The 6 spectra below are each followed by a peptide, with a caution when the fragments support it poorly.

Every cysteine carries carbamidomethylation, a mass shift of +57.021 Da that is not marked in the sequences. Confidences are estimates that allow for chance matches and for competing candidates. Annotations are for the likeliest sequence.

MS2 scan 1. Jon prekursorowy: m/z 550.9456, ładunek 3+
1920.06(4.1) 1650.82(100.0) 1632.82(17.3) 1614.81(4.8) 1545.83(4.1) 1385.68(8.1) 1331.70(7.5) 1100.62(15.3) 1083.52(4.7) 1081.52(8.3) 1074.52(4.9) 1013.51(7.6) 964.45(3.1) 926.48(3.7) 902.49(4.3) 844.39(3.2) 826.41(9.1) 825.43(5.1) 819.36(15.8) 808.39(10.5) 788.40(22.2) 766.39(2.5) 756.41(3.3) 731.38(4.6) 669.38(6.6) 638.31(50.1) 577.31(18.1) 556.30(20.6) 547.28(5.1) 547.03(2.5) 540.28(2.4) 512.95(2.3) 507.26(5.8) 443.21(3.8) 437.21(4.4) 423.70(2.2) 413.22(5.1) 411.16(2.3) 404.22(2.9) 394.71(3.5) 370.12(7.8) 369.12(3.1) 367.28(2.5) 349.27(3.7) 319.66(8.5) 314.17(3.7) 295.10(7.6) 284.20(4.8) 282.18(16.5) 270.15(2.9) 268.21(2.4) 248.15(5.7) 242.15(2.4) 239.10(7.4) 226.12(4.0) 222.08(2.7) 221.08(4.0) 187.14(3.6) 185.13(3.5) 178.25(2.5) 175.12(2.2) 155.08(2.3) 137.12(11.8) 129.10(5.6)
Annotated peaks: 1650.82 -> parent | 638.31 -> y6 | 788.40 -> b9 | 577.31 -> b6 | 319.66 -> y6^2 | 1013.51 -> b11 | 507.26 -> b11^2 | 547.28 -> b12-NH3^2 | 1074.52 -> y11 | 731.38 -> b8 | 437.21 -> PGGPQ internal | 226.12 -> PGA internal | 394.71 -> b9^2 | 185.13 -> y1 | 423.70 -> y8-NH3^2
Potential peptides:
* GR[+10.0083]QPGAPGGPQPPGSDR[+10.0083] (80%)

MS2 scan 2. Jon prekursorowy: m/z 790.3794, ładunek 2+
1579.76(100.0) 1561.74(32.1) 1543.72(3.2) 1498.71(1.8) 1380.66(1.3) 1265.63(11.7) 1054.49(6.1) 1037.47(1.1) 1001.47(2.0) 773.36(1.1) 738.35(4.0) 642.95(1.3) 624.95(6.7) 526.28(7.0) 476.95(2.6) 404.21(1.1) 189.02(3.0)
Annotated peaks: 1579.76 -> parent | 1265.63 -> y10 | 526.28 -> y4 | 1054.49 -> b9 | 1380.66 -> y11 | 404.21 -> y6^2
Potential peptides:
* QADVFPDR[+10.0083]DHFGR[+10.0083] (90%)
Mods: a heavy SILAC label on R8 and a heavy SILAC label on R13
Chemical formula: C56[13C]12H98N14[15N]8O21
Stretches of unproven order: Q1-A2, V4-D7, R8-D9, H10-R13

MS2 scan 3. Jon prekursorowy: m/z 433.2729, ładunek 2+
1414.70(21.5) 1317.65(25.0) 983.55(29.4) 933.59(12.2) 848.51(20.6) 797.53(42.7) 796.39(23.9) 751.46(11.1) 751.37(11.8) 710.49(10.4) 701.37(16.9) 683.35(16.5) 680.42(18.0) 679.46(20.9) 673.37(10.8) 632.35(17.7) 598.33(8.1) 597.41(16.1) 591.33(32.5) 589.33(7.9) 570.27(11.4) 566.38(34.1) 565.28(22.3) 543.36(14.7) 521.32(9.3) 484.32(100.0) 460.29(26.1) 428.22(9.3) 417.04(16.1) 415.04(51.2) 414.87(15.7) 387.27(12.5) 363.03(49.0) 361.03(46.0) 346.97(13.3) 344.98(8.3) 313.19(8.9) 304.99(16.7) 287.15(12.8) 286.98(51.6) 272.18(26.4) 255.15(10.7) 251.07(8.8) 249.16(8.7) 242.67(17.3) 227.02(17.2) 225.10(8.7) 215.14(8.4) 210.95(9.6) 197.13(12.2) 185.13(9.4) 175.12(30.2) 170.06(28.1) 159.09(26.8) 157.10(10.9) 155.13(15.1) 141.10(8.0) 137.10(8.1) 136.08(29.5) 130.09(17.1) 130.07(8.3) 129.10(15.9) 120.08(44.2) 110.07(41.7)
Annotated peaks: 566.38 -> y5 | 159.09 -> imm W | 272.18 -> a2 | 679.46 -> y6 | 155.13 -> y1
Potential peptides:
* WLQVALK[+8.0142] (85%)
Mods: a heavy SILAC label on K7
Chemical formula: C36[13C]6H68N8[15N]2O9
Stretches of unproven order: Q3-L6

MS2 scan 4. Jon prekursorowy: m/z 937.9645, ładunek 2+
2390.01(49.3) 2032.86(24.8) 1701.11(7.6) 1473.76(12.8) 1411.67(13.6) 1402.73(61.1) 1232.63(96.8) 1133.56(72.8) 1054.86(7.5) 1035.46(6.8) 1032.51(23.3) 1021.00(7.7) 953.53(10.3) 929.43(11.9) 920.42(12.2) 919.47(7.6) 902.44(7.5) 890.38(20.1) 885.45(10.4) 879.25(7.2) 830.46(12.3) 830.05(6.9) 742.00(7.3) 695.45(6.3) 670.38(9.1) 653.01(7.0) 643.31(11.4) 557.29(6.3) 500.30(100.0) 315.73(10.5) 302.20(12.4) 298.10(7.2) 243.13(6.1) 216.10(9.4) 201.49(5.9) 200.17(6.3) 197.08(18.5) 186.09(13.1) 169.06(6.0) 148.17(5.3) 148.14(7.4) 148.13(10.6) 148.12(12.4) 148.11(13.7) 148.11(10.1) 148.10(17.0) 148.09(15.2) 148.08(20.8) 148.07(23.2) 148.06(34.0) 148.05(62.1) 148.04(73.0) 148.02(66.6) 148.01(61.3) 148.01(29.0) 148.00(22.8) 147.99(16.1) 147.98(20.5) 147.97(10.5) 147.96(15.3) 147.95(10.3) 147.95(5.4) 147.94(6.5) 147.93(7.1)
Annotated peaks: 500.30 -> y4 | 1232.63 -> y12 | 1133.56 -> y11 | 1402.73 -> y14 | 1032.51 -> y10 | 186.09 -> b2 | 1473.76 -> y15 | 302.20 -> y2 | 830.46 -> y8 | 643.31 -> b7 | 216.10 -> SAG internal | 298.10 -> b3-NH3 | 169.06 -> b2-NH3
Potential peptides:
* GQESAGIVTSDGSSVPTFK[+8.0142] (99%)
Mods: a heavy SILAC label on K19
Chemical formula: C73[13C]6H127N19[15N]2O31
Stretches of unproven order: G1-Q2, E3-S4, G6-I7, S10-D11, G12-V15, P16-T17, F18-K19

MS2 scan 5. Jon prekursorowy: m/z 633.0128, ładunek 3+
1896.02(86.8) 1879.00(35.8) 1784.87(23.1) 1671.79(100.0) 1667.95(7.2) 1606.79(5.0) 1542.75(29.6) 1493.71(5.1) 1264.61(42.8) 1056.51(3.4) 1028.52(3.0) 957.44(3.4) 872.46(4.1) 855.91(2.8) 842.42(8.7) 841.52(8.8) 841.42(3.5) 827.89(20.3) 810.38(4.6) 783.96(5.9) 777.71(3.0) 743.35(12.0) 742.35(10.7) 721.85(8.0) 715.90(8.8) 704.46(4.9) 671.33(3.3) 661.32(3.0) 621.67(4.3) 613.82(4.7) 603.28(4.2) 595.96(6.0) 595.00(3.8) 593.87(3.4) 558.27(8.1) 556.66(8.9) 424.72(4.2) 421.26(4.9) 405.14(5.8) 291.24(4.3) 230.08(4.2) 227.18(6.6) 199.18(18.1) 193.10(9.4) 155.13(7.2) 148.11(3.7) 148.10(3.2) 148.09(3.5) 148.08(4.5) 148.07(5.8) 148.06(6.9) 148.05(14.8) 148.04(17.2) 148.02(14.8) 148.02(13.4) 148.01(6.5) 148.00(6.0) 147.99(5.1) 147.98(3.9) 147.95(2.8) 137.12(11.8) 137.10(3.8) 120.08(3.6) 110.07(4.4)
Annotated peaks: 137.12 -> y1-H2O | 556.66 -> y14^3 | 841.52 -> y7 | 715.90 -> y12^2 | 155.13 -> y1 | 1667.95 -> y14 | 783.96 -> y13^2 | 1493.71 -> b13 | 1606.79 -> b14 | 704.46 -> y6 | 421.26 -> y7^2 | 810.38 -> b7 | 110.07 -> imm H | 291.24 -> y2 | 230.08 -> b2 | 595.00 -> y15^3 | 120.08 -> imm F | 1056.51 -> b9 | 957.44 -> b8 | 593.87 -> y10^2 | 1028.52 -> a9 | 661.32 -> b11^2
Potential peptides:
* NDTK[+8.0142]EDVFVHQTAIK[+8.0142]K[+8.0142] (90%)
Mods: a heavy SILAC label on K4, a heavy SILAC label on K15 and a heavy SILAC label on K16
Chemical formula: C64[13C]18H133N17[15N]6O27
Stretches of unproven order: E5-D6, T12-A13

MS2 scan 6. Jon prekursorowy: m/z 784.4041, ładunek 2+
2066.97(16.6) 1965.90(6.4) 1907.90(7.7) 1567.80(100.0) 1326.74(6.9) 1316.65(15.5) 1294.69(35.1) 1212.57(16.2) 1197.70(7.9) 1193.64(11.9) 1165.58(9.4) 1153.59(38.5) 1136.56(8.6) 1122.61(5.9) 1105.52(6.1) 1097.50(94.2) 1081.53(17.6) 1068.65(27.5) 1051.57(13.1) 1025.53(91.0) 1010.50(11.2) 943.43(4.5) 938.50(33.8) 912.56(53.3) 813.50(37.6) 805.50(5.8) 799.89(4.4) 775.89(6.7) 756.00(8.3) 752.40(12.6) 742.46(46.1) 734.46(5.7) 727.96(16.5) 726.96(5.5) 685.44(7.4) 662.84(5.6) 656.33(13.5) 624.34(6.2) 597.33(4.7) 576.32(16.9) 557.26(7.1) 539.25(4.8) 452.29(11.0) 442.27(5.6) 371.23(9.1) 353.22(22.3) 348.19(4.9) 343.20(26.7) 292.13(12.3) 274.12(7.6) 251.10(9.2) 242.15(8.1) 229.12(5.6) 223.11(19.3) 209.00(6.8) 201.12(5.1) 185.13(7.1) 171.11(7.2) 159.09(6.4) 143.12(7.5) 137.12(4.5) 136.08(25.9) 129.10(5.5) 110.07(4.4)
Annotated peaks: 1567.80 -> parent | 1294.69 -> y12 | 1051.57 -> y9 | 1193.64 -> y11 | 274.12 -> b2 | 185.13 -> y1 | 775.89 -> parent-NH3^2 | 159.09 -> imm W | 1122.61 -> y10 | 805.50 -> y7 | 734.46 -> y6 | 597.33 -> y11^2
Potential peptides:
* SWTAADMAAQITK[+8.0142]R[+10.0083] (75%)

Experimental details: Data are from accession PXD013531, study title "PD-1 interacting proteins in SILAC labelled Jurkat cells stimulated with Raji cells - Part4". The origin of the sample is Homo sapiens. The digestion used trypsin. Instrument of acquisition: Orbitrap Fusion Lumos. Peaks come from MaxQuant's processed lists, in which most multiply charged fragments are given as 1+.